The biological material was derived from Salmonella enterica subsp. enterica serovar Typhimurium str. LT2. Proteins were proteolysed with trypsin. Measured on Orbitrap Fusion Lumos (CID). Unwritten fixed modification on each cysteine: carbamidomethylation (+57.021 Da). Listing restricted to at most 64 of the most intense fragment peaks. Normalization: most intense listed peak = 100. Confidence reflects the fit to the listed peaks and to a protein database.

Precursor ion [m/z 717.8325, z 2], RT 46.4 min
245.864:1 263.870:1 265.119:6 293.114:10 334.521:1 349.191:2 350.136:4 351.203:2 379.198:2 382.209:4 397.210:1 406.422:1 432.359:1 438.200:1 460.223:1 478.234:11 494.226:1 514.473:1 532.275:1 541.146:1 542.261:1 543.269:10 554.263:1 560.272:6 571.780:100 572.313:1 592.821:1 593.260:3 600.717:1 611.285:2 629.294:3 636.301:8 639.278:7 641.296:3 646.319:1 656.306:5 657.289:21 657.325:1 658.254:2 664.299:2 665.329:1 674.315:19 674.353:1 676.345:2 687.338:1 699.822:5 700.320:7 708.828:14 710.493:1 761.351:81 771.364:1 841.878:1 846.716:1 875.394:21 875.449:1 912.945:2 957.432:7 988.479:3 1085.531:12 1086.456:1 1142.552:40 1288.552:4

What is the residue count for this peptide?
Length: 13 residues.

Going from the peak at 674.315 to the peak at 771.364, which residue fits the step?
A gap of 97.049 fits proline (P), residue mass 97.053.

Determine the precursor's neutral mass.
1433.650 Da, the result of (m/z minus 1.00728) times 2.

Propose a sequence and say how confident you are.
YEGPLNPADEMAK
Est. probability: 0.99
Also possible: none

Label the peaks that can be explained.
349.191: y3, 478.234: y4, 593.260: y5, 664.299: y6, 761.351: y7, 875.394: y8, 438.200: y8++, 988.479: y9, 1085.531: y10, 543.269: y10++, 1142.552: y11, 571.780: y11++, 636.301: y12++, 293.114: b2, 350.136: b3, 560.272: b5, 674.315: b6, 771.364: b7, 957.432: b9, 1288.552: b12, 460.223: y4-H2O, 542.261: b5-H2O, 656.306: b6-H2O, 657.289: b6-NH3, 265.119: a2, 532.275: a5, 646.319: a6, 708.828: p-H2O++, 382.209: int. GPLN, 397.210: int. EGPL

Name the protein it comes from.
Cobalamin reductase PduS (pduS, Q9XDM9, Salmonella typhimurium), residues 344 to 356; number of other genes with the same peptide: 16.

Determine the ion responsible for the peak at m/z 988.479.
At m/z 988.479 the ion is y9, which denotes the last 9 residues (LNPADEMAK), charge 1+.

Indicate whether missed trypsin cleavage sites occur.
Missed sites: 0.